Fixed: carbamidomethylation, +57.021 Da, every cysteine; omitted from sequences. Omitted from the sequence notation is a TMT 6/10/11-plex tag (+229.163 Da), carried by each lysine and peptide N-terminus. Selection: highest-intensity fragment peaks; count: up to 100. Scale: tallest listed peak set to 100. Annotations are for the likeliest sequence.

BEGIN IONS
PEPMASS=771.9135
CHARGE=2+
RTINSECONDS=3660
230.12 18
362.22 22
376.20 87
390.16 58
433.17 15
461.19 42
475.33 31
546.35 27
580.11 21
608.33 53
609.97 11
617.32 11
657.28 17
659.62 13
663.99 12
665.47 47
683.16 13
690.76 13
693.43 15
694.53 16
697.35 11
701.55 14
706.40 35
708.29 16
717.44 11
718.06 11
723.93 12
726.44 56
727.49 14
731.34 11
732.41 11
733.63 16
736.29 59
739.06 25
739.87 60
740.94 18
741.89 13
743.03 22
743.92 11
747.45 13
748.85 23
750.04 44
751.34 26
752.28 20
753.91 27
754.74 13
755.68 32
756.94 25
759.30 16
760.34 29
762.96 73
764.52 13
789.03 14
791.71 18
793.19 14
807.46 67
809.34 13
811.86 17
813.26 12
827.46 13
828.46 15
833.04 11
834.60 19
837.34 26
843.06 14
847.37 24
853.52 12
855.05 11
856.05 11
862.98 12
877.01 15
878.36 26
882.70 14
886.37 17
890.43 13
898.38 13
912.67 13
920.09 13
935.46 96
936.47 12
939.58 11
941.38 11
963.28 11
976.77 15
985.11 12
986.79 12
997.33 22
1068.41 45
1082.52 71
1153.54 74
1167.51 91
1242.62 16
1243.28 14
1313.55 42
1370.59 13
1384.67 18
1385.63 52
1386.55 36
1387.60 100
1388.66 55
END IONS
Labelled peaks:
- 362.22: a1+
- 376.20: y1+
- 390.16: b1+
- 433.17: a2+
- 461.19: b2+
- 475.33: y2+
- 546.35: y3+
- 608.33: b3+
- 665.47: b4+
- 706.40: y4+
- 736.29: b5+
- 762.96: precursor-H2O++
- 807.46: y5+
- 837.34: b6+
- 878.36: y6+
- 935.46: y7+
- 936.47: y7+ isotope
- 997.33: b7+
- 1068.41: b8+
- 1082.52: y8+
- 1153.54: y9+
- 1167.51: b9+
Sequences that fit:
1) CAFGATCAVK | 99%
Monoisotopic mass: 1541.8100 Da
Share of listed intensity explained: 41%
Bond coverage: 9 of 9
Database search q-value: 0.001
Protein: Agrin (AGRN, O00468)
Residues: 473-482
Organism: Homo sapiens
Termini: one end was not made by the enzyme
Residues the ladder does not order: none

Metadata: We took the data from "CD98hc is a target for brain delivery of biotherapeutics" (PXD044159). The sample comes from Homo sapiens. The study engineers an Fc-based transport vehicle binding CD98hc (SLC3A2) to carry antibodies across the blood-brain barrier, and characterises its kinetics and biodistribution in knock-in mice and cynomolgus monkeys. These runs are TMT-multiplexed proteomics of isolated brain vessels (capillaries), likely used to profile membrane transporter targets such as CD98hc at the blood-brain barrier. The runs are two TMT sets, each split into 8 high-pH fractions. Digested with trypsin. Setup: Orbitrap Fusion, CID. Low-resolution MS/MS; allow 0.5 m/z on fragment masses.